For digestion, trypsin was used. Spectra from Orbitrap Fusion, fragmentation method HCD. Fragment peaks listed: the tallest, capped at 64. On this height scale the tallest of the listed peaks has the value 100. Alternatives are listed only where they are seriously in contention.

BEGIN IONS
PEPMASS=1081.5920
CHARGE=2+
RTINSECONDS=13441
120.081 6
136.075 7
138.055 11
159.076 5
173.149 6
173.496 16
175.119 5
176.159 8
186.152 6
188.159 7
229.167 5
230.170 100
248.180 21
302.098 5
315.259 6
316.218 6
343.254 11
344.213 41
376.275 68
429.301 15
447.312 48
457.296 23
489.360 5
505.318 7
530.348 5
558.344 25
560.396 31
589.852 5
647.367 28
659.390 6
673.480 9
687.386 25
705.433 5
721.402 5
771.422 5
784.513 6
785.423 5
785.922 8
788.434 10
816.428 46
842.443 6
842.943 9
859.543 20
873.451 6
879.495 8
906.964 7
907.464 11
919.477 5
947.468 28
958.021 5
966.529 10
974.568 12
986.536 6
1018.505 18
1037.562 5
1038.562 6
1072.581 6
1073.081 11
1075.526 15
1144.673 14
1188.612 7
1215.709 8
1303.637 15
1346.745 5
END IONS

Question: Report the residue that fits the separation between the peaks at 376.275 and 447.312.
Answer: The gap amounts to 71.037; the matching residue is alanine (A) at residue mass 71.037.

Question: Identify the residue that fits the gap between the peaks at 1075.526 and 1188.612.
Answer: The distance between the peaks is 113.086, which fits the residue mass of leucine or isoleucine (L/I), 113.084.

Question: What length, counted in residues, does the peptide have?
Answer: The peptide has 15 residues.

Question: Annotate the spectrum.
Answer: 376.275: y1 +K[TMT6plex], 447.312: y2 +A, 560.396: y3 +I, 673.480: y4 +I, 859.543: y5 +E[Carbamidomethyl], 974.568: y6 +D, 1144.673: y8 +GL, 1215.709: y9 +A, 1346.745: y10 +M, 344.213: b1 +[TMT6plex]-N, 457.296: b2 +L, 558.344: b3 +T, 687.386: b4 +E, 816.428: b5 +E, 947.468: b6 +M, 1018.505: b7 +A, 1075.526: b8 +G, 1188.612: b9 +L, 1303.637: b10 +D, 316.218: a1, 429.301: a2, 530.348: a3, 659.390: a4, 788.434: a5, 919.477: a6, 1072.581: prec-H2O^2+, 1073.081: prec-NH3^2+, 302.098: internal-DE[Carbamidomethyl], 230.170: intact tag

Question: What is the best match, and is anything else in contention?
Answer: [TMT6plex]-NLTEEMAGLDE[Carbamidomethyl]IIAK[TMT6plex]
Certainty: fairly high, 90%

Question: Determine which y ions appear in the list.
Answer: y1, y2, y3, y4, y5, y6, y8, y9 and y10.